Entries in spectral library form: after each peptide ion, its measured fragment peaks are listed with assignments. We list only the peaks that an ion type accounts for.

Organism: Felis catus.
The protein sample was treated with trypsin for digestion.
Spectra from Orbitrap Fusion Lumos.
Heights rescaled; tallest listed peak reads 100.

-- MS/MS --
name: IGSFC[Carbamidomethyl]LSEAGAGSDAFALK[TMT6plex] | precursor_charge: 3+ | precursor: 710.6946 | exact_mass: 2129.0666
mz,Intensity,Ion
120.080,64.06,Imm-F
133.042,4.40,Imm-C(cam)
186.086,5.71,GAG internal
191.117,9.88,AF-28 internal
219.112,5.85,AF internal
230.169,25.46,tag ion
274.120,4.44,C[Carbamidomethyl]L internal
331.124,7.59,AGSD internal
376.275,100.00,y1
489.359,99.27,y2
560.396,94.87,y3
565.244,7.40,b5
660.313,4.41,b6-18
678.326,4.39,b6
707.465,41.70,y4
778.503,7.49,y5
893.524,4.79,y6
894.401,6.60,b8
965.438,5.93,b9
1004.450,5.26,b10-18
1022.464,8.53,b10
1423.609,4.53,b15
Probability: 99%